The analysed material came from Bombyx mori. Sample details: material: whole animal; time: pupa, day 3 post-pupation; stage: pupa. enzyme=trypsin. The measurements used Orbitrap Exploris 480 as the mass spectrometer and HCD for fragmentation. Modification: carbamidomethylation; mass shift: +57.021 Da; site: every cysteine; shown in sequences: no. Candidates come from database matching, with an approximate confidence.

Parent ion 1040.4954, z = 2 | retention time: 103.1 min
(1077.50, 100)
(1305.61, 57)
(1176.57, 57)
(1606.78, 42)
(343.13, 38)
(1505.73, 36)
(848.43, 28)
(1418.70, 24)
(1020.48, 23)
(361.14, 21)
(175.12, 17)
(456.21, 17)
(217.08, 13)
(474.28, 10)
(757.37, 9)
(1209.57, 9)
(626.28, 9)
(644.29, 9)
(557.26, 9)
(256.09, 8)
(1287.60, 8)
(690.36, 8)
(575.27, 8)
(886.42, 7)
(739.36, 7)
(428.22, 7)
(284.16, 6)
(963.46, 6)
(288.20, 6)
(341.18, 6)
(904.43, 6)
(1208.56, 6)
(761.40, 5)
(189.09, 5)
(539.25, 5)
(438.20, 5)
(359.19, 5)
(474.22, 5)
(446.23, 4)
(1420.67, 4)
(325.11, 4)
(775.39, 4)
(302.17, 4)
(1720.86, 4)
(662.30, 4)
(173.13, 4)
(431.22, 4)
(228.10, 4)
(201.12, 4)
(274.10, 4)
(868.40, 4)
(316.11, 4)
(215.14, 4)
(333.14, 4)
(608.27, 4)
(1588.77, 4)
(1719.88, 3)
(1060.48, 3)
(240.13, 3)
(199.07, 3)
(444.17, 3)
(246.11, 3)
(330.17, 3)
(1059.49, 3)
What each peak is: {"y1": 175.12, "y2": 288.20, "y3": 474.28, "y5": 690.36, "y6": 761.40, "y7": 848.43, "y8": 963.46, "y9": 1020.48, "y10": 1077.50, "y11": 1176.57, "y12": 1305.61, "y13": 1418.70, "y14": 1505.73, "y15": 1606.78, "b2": 217.08, "b3": 274.10, "b4": 361.14, "b5": 474.22, "b6": 575.27, "b7": 662.30, "b8": 775.39, "b9": 904.43, "y10-H2O": 1059.49, "y10-NH3": 1060.48, "y12-H2O": 1287.60, "y15-H2O": 1588.77, "b2-H2O": 199.07, "b3-H2O": 256.09, "b4-H2O": 343.13, "b5-H2O": 456.21, "b6-H2O": 557.26, "b7-H2O": 644.29, "b8-H2O": 757.37, "b9-H2O": 886.42, "a2": 189.09, "a3": 246.11, "a4": 333.14, "a5": 446.23, "int SI-CO": 173.13, "int SI": 201.12, "int IT": 215.14, "int SIT-H2O": 284.16, "int SIT": 302.17, "int SLE": 330.17, "int TGSI": 359.19, "int TSLE": 431.22}
Possible sequences: {"DTGSITSLEVGGDSASEWLR": 0.99}
Precursor mass error: +0.3 ppm | Matched intensity: 88% | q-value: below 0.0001 | Protein: beta-glucosidase (692627, Q86D78) | Residues the ladder does not order: D1-T2, S16-E17